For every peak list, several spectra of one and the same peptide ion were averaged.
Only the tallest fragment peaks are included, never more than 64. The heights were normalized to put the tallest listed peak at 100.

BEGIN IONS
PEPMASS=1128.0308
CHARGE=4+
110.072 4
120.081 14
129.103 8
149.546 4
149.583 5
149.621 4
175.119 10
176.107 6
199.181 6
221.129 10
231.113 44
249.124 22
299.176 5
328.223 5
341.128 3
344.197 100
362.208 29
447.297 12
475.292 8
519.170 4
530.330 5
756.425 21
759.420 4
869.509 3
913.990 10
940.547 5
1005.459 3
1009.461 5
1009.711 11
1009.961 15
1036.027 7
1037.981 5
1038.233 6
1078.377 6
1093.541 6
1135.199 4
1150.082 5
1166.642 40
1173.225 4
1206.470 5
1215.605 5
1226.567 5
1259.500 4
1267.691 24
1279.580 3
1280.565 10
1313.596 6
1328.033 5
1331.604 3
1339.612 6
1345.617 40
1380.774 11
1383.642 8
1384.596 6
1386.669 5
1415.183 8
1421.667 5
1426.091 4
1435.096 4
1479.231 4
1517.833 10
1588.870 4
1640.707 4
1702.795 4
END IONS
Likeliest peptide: FTLLPTC(cam)C(cam)LGNC(cam)DKGPNMMIDEDTHAHLTPEAIPELLER
Estimated confidence: confident
Modified residues: carbamidomethylation on C7, carbamidomethylation on C8 and carbamidomethylation on C12
Chemical formula: C192H306N52O63S5
Monoisotopic mass: 4508.0943 Da
Explained intensity: 74%
Order taken from the database: F1-T2, P5-T6, C7-L9, G10-D13, P16-M18, E22-D23, T24-H25, P30-E31, P34-E35, L36-E38
Interpreted peaks: 344.197: b3-H2O, 231.113: b2-H2O, 1166.642: y10, 1345.617: y35+++, 362.208: b3, 1267.691: y11, 249.124: b2, 756.425: y6, 120.081: immonium F, 447.297: a4, 1380.774: y12, 221.129: a2, 913.990: y16++, 1517.833: y13, 175.119: y1, 475.292: b4, 1415.183: y25++, 1036.027: y18++, 1093.541: y19++, 940.547: y8, 328.223: int TLL, 530.330: y4, 1150.082: y20++, 1386.669: y24++, 1215.605: y21++, 1479.231: y26++, 519.170: int PTC(cam)C(cam), 1588.870: y14, 759.420: y13++, 1135.199: y30+++, 110.072: immonium H, 869.509: y7, 1279.580: y33+++

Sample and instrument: Organism: Escherichia coli. The data were collected using HCD fragmentation.